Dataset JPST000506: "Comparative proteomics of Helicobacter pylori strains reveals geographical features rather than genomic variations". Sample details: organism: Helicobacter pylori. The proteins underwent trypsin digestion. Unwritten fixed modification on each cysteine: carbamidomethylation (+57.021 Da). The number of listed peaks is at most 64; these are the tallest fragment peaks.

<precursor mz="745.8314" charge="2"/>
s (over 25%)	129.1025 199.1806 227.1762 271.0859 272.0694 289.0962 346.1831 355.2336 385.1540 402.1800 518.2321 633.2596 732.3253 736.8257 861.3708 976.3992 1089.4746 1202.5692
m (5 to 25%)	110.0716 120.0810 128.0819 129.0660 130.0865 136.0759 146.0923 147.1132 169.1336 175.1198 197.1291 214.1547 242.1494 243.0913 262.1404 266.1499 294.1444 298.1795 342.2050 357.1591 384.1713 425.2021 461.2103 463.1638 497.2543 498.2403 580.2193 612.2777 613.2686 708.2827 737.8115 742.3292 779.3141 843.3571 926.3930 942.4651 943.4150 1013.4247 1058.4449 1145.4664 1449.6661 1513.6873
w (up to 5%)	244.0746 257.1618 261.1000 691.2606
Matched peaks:
y1+ +R: 175.1198
y3+ +GN: 346.1831
y4+ +N(deam): 461.2103
y5+ +G: 518.2321
y6+ +D: 633.2596
y7+ +V: 732.3253
y8+ +E: 861.3708
y9+ +D: 976.3992
y10+ +I: 1089.4746
y11+ +L: 1202.5692
b2+ +QC: 289.0962
b3+ +L: 402.1800
b10+: 1145.4664
y8-H2O+: 843.3571
b2-H2O+: 271.0859
b2-NH3+: 272.0694
b3-H2O+: 384.1713
b3-NH3+: 385.1540
b4-H2O+: 497.2543
b4-NH3+: 498.2403
b5-H2O+: 612.2777
b5-NH3+: 613.2686
b9-NH3+: 1013.4247
a2+: 261.1000
precursor-H2O++: 736.8257
LI-CO internal: 199.1806
LI internal: 227.1762
LID internal: 342.2050
Best candidate: QCLIDEVDGN(deam)GNR 99%
Calculated monoisotopic mass: 1489.6467 Da
Error: +1.0 ppm
Backbone bonds with an ion: 10 of 12
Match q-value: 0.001
Measured neutral mass: 1489.648 Da
Order taken from the database: Q1-C2, G11-N12